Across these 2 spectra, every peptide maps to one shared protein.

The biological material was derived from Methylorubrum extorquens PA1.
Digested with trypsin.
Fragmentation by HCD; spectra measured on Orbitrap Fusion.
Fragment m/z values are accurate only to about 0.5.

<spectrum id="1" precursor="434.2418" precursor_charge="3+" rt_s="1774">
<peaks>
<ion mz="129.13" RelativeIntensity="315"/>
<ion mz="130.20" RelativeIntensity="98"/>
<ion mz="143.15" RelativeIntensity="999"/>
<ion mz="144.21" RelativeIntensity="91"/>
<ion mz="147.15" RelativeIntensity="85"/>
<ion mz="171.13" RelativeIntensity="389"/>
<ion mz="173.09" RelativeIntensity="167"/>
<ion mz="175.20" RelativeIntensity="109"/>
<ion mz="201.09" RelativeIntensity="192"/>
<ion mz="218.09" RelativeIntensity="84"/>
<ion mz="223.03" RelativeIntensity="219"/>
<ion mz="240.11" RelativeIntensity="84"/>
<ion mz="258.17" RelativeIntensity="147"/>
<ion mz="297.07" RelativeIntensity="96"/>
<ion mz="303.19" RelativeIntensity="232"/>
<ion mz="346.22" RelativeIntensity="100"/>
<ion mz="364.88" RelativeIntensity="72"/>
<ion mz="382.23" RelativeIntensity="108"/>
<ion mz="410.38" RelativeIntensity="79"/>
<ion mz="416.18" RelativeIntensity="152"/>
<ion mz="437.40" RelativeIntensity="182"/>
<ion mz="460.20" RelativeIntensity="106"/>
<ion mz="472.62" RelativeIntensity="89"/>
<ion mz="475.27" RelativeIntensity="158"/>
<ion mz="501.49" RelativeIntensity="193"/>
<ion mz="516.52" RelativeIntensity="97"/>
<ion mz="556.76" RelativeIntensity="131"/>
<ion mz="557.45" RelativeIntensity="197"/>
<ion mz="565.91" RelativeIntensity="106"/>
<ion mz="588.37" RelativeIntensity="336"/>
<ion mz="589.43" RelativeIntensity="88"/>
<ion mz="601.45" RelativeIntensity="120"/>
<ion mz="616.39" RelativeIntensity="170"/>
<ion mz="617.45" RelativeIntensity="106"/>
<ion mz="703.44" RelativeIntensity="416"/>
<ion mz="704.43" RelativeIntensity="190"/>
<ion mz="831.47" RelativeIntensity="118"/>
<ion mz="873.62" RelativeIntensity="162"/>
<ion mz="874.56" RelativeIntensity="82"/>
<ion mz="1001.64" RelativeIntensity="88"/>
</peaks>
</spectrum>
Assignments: {"147.15": "y1", "218.09": "y2", "346.22": "y3", "475.27": "y4", "588.37": "y5", "703.44": "y6", "873.62": "y8", "437.40": "y8^2", "1001.64": "y10", "501.49": "y10^2", "565.91": "y11^2", "601.45": "y12^2", "171.13": "b2", "129.13": "y1-H2O", "201.09": "y2-NH3", "410.38": "b5-H2O", "143.15": "a2", "589.43": "y5 iso1", "704.43": "y6 iso1", "874.56": "y8 iso1"}
Possible peptides:
- VAEGAGIDLEKAK (0.99)

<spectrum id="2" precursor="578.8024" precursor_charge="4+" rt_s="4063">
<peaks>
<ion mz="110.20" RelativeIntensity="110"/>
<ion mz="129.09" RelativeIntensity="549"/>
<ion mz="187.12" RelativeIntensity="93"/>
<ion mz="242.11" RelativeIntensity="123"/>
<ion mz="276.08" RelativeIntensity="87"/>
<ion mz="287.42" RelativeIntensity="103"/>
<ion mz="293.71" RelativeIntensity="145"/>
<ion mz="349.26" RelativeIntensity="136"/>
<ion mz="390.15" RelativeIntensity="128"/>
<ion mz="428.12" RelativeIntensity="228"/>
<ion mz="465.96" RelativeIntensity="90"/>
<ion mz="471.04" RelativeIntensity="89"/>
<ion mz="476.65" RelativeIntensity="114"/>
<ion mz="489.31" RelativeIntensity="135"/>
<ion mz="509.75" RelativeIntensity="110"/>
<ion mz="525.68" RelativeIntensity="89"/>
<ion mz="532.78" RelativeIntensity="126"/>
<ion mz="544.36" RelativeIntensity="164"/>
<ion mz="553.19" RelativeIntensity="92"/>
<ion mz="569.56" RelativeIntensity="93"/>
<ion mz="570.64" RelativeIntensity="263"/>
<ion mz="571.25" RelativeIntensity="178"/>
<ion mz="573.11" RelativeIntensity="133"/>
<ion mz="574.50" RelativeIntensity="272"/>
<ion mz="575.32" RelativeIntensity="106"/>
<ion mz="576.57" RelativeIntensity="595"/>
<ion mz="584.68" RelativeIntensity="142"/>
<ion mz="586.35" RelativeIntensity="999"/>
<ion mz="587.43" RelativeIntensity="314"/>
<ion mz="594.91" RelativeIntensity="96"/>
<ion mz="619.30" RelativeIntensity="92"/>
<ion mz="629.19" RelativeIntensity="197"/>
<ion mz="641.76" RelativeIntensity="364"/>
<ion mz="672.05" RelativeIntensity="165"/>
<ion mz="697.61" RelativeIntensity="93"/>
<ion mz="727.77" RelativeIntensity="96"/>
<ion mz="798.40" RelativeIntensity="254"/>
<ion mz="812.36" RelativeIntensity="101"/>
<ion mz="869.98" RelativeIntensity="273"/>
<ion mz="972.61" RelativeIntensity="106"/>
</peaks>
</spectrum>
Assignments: {"390.15": "y3", "489.31": "y4", "586.35": "y5", "293.71": "y5^2", "798.40": "y7", "573.11": "y10^2", "629.19": "y16^3", "187.12": "b2", "428.12": "b4", "584.68": "b10^2", "576.57": "b15^3", "641.76": "y11^2 or b17^3", "574.50": "precursor-H2O^4", "110.20": "imm. H", "587.43": "y5 iso1"}
Possible peptides:
- DAIKFPDMIHAFKPDPVTNR (0.99)

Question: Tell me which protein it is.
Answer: Catalase (katA, A0A1S1NVM4).

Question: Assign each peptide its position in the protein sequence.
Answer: DAIKFPDMIHAFKPDPVTNR (143-162), VAEGAGIDLEKAK (485-497).

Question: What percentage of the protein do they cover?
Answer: The protein has 530 residues and they cover 33 of them (6%).